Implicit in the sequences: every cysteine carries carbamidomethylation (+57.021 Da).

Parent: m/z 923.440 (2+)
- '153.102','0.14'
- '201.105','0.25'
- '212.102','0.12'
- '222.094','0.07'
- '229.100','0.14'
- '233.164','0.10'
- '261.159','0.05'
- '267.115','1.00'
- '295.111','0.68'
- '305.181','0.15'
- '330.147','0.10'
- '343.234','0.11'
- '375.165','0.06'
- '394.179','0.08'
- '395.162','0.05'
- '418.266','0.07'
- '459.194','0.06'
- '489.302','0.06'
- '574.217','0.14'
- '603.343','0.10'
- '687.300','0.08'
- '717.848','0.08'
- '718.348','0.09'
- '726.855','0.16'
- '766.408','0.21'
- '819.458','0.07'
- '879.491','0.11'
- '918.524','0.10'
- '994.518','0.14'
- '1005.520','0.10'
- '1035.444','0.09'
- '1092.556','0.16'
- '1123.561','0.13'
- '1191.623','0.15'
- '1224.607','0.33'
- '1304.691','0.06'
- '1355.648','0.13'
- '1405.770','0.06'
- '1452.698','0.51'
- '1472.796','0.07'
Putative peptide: MYVPMTEDIYNAISAK
Posterior probability: 99%
PTMs: none
Chemical formula: C82H128N18O26S2
Bonds covered: 12 of 15
Precursor neutral mass: 1844.865 Da
Ions assigned:
- '153.102','0.14' <?>
- '201.105','0.25' <int PM-CO>
- '212.102','0.12' <?>
- '222.094','0.07' <?>
- '229.100','0.14' <int PM>
- '233.164','0.10' <?>
- '261.159','0.05' <?>
- '267.115','1.00' <a2>
- '295.111','0.68' <b2>
- '305.181','0.15' <y3>
- '330.147','0.10' <int PMT>
- '343.234','0.11' <?>
- '375.165','0.06' <?>
- '394.179','0.08' <b3>
- '395.162','0.05' <?>
- '418.266','0.07' <y4>
- '459.194','0.06' <int PMTE>
- '489.302','0.06' <y5>
- '574.217','0.14' <int PMTED>
- '603.343','0.10' <y6>
- '687.300','0.08' <int PMTEDI>
- '717.848','0.08' <y13-H2O++>
- '718.348','0.09' <y13-NH3++>
- '726.855','0.16' <y13++>
- '766.408','0.21' <y7>
- '819.458','0.07' <?>
- '879.491','0.11' <y8>
- '918.524','0.10' <?>
- '994.518','0.14' <y9>
- '1005.520','0.10' <?>
- '1035.444','0.09' <?>
- '1092.556','0.16' <?>
- '1123.561','0.13' <y10>
- '1191.623','0.15' <?>
- '1224.607','0.33' <y11>
- '1304.691','0.06' <?>
- '1355.648','0.13' <y12>
- '1405.770','0.06' <?>
- '1452.698','0.51' <y13>
- '1472.796','0.07' <?>
Likely co-fragmented peptide: FKPSYVHSFGLTPNYIVFVETPVK, 3+, precursor 923.82. Ions: 343.234 y3, 819.458 y7, 918.524 y8, 1405.770 y12

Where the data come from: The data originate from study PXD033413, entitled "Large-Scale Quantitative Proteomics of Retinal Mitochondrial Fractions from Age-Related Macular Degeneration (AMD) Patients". Material from Homo sapiens was analysed. The protease here was trypsin. Analysis was carried out on Orbitrap Fusion Lumos.